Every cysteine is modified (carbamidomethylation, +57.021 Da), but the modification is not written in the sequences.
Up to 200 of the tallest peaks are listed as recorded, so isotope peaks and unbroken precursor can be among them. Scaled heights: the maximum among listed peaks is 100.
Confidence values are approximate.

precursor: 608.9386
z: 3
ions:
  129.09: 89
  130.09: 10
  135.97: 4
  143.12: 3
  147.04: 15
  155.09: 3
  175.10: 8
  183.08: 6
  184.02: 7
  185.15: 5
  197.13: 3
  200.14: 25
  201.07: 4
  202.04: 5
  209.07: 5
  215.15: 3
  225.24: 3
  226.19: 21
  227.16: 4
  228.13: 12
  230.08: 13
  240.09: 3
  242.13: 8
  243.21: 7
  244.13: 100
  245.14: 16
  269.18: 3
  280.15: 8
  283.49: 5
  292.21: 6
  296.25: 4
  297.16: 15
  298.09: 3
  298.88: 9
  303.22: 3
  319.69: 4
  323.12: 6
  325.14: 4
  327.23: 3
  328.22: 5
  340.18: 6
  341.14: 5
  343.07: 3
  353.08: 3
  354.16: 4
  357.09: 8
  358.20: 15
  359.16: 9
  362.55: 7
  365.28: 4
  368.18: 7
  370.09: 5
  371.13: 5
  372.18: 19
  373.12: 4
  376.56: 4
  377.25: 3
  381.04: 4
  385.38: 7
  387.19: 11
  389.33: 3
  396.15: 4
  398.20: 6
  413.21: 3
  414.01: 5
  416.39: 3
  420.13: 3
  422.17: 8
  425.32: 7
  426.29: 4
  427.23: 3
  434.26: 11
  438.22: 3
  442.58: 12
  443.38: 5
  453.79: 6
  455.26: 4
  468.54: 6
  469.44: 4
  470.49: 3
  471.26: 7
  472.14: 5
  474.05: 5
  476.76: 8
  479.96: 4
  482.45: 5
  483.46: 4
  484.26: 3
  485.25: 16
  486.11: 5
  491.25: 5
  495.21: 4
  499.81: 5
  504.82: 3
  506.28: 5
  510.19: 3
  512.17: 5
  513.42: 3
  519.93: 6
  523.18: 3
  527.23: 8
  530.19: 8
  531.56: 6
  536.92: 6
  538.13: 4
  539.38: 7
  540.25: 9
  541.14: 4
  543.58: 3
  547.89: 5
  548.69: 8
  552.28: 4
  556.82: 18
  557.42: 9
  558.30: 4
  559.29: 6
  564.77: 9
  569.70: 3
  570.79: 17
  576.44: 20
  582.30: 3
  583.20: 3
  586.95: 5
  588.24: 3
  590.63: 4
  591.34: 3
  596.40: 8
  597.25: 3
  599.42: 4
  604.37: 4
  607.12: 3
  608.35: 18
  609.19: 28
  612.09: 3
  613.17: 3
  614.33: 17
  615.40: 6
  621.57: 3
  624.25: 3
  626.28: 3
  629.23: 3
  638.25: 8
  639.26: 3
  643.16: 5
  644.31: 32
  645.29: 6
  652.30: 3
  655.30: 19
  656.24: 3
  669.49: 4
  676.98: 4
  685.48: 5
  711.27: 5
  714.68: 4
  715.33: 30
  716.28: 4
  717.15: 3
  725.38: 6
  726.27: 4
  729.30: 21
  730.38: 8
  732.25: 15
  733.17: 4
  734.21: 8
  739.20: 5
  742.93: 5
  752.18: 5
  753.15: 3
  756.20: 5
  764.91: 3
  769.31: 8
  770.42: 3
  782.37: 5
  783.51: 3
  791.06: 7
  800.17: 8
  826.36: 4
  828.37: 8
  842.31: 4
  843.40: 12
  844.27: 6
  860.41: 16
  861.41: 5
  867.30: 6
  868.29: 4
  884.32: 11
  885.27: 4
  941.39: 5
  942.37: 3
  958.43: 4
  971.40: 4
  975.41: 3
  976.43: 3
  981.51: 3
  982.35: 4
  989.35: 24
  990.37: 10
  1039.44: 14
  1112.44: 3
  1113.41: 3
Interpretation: KNDIS[+79.9663]DNDNDELKPK - 99%
PTMs: phosphorylation on S5; Bonds covered: 10 of 14; Measured neutral mass: 1823.794 Da; Order not fixed by the main ion series: K1-D3, I4-S5, D6-N7
Fragment assignments:
129.09	y1-H2O
147.04	y1
226.19	y2-H2O or b2-NH3
244.13	y2
358.20	b3 or y9+++
372.18	y3
373.12	y3 isotope
434.26	b7++
442.58	b8-H3PO4++
485.25	y4
486.11	y4 isotope
540.25	b5-H3PO4
541.14	b5-H3PO4 isotope
557.42	b10-H3PO4++
576.44	p-H3PO4+++
614.33	y5
615.40	y5 isotope
638.25	b5
639.26	b5 isotope
655.30	b6-H3PO4
656.24	b6-H3PO4 isotope
729.30	y6
730.38	y6 isotope
734.21	y12++
769.31	b7-H3PO4
770.42	b7-H3PO4 isotope
843.40	y7
844.27	y7 isotope
867.30	b7
868.29	b7 isotope
884.32	b8-H3PO4
885.27	b8-H3PO4 isotope
958.43	y8
982.35	b8

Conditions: The specimen is from Plasmodium berghei anka. The fragment scans are low resolution (about ±0.5 m/z).